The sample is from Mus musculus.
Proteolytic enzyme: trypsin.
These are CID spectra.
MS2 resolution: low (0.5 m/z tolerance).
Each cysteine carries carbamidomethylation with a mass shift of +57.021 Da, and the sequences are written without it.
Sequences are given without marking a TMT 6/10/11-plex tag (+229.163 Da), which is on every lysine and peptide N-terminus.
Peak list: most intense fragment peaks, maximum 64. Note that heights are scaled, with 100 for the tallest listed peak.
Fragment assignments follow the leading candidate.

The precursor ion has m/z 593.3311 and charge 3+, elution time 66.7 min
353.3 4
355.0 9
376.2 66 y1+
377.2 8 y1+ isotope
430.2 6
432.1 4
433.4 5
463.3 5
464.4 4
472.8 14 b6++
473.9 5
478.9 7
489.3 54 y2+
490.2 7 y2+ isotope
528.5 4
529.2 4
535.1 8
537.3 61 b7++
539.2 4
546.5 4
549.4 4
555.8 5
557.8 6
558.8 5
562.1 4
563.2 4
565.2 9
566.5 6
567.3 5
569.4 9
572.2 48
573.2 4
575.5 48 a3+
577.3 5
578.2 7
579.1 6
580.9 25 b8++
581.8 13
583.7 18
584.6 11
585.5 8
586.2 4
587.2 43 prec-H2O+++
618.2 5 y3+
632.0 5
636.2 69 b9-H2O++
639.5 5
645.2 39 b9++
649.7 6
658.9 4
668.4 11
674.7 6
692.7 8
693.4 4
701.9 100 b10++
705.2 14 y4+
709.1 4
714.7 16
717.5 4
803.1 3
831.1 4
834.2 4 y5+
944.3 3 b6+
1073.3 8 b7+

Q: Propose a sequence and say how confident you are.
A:
* IMENNLESELK	99%

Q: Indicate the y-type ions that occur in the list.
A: y1, y2, y3, y4 and y5.

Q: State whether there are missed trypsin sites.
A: No site was missed.

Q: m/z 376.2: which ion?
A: At m/z 376.2 the ion is y1+, which denotes the last residue (K), charge 1+.